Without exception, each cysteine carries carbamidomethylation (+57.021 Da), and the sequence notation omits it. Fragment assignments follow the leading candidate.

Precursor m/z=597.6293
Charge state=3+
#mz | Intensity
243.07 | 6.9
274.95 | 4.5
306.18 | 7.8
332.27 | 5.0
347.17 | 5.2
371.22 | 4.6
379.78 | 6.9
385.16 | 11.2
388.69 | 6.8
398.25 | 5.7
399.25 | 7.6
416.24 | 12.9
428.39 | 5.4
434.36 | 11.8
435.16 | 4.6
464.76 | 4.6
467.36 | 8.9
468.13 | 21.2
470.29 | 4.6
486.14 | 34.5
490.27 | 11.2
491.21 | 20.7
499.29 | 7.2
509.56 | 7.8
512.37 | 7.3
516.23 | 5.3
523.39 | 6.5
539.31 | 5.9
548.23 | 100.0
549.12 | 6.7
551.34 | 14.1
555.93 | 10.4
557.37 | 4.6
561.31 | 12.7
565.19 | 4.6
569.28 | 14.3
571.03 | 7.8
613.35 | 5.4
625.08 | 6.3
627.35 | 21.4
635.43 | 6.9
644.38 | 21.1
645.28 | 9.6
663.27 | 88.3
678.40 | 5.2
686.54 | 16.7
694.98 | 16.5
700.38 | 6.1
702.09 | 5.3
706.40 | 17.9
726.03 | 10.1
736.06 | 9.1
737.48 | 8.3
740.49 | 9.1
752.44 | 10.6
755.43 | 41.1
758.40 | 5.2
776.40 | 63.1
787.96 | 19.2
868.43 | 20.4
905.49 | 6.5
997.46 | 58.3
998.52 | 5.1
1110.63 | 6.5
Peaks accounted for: {"y2": 306.18, "y4": 491.21, "y5": 548.23, "y6": 663.27, "y6^2": 332.27, "y7": 776.40, "y7^2": 388.69, "y8": 905.49, "y11^2": 644.38, "y12^2": 694.98, "y13^2": 752.44, "y14^2": 787.96, "y3-H2O": 416.24, "y7-H2O": 758.40, "b4-H2O": 385.16, "b5-H2O": 486.14, "b7-H2O": 755.43, "b8-H2O": 868.43, "b9-H2O": 997.46, "b10-H2O": 1110.63, "b10-H2O^2": 555.93, "y5 iso1": 549.12, "b9-H2O iso1": 998.52}
Assignment: ESADTLRLELDGGQMR (confidence 99%)
Calculated mass: 1789.8629 Da
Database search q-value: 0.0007
Measured neutral mass: 1789.866 Da

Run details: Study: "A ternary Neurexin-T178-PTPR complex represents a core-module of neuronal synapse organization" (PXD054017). Organisms in this study: Mus musculus and Rattus norvegicus. The sample: material: brain membrane fraction; treatment: affinity purification with anti-NRX1-3; method: Orbitrap Elite, CID top10. Proteolysis: trypsin. Expect fragment mass errors of up to 0.5 m/z.